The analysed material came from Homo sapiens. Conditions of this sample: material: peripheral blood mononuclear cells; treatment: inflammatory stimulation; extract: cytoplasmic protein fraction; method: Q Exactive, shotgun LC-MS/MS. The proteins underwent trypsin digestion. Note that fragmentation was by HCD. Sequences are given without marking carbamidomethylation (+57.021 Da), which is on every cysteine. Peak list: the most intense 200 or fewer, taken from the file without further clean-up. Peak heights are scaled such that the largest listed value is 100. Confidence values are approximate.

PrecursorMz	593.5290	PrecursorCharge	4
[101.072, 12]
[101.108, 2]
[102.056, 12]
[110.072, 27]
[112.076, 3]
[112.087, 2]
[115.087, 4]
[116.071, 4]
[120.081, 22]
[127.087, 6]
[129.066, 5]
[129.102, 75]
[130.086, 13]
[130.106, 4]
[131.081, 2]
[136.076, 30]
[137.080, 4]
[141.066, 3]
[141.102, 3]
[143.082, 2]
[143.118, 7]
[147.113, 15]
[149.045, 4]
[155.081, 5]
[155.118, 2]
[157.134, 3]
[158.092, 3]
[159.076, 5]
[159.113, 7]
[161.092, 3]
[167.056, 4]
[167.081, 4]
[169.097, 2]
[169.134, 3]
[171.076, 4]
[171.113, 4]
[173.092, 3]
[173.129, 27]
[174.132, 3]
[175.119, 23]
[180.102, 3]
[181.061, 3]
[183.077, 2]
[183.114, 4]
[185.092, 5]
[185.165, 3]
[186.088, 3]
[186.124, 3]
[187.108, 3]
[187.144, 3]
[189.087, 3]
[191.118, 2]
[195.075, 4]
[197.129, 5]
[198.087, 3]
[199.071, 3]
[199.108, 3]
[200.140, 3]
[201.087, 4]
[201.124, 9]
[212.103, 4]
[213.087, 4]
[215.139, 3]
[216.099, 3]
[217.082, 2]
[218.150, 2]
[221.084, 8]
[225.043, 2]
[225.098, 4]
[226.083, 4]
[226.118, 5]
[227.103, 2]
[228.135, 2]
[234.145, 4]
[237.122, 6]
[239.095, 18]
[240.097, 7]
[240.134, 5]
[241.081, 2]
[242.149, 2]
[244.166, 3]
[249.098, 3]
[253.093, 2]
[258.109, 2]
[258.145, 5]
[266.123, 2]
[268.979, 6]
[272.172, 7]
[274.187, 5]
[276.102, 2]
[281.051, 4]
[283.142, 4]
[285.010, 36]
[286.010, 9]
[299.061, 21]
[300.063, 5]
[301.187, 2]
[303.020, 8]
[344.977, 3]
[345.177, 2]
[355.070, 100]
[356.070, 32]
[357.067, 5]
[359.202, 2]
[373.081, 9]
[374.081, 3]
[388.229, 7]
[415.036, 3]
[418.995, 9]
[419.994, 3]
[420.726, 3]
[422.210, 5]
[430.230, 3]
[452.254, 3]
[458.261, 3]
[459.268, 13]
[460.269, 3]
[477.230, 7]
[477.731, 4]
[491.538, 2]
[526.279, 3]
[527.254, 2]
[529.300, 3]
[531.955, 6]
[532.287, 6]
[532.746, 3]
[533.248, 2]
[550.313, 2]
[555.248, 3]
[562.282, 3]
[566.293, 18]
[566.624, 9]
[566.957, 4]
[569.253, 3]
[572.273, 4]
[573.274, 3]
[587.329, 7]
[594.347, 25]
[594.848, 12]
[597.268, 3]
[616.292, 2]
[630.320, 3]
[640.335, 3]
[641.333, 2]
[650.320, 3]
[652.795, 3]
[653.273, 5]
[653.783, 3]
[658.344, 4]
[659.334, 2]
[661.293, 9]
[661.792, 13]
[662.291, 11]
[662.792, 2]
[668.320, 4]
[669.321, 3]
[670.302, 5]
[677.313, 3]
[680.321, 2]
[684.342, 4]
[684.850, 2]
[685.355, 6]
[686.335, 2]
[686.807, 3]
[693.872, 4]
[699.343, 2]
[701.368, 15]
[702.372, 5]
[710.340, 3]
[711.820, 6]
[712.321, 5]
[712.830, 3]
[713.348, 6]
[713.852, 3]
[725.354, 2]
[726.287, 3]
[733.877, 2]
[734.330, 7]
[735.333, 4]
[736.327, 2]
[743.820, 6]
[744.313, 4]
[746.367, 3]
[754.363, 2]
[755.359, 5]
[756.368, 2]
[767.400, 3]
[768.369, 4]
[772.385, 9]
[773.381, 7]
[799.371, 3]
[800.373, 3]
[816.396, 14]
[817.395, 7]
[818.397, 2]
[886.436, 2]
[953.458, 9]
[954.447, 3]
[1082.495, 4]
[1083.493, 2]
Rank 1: SLKEAENLM[+15.9949]QEEHDNQANVR [high]
Modified residues: oxidation on M9
Formula: C95H155N31O38S
Theoretical neutral mass: 2370.0870 Da
Mass error: -0.0 ppm
Explained intensity: 27%
From protein: Antiviral innate immune response effector IFIT1 (IFIT1, P09914)
Protein positions: 74-93
Taxon: Homo sapiens
Precursor neutral mass: 2370.087 Da
Order not shown by the fragments: S1-L2, K3-E4, Q10-E11
Peak assignments:
immonium Q	101.072
immonium K	101.108
immonium E	102.056
immonium H	110.072
immonium R-NH3	112.087
y1-NH3	158.092
a2	173.129
a2 isotope	174.132
y1	175.119
b2-H2O	183.114
b2	201.124
y2	274.187
y3	388.229
b4	458.261
y4	459.268
y4 isotope	460.269
y8^2+	477.230
y8^2+ isotope	477.731
b5	529.300
y9-H2O^2+	532.746
y9-H2O^2+ isotope	533.248
b10-NH3^2+	572.273
y5	587.329
y10-H2O^2+	597.268
b6-H2O	640.335
b6-H2O isotope	641.333
b6	658.344
y11-H2O^2+	661.293
y11-NH3^2+	661.792
y11-NH3^2+ isotope	662.291
y11-NH3^2+ 2nd isotope	662.792
y11^2+	670.302
y6-NH3	684.342
y6	701.368
y6 isotope	702.372
y12-CH4SO^2+	711.820
y12-CH4SO^2+ isotope	712.321
y12^2+	743.820
b7-NH3	755.359
b7-NH3 isotope	756.368
b7	772.385
b7 isotope	773.381
y7-NH3	799.371
y7-NH3 isotope	800.373
y7	816.396
y7 isotope	817.395
y7 2nd isotope	818.397
y8	953.458
y9	1082.495
y9 isotope	1083.493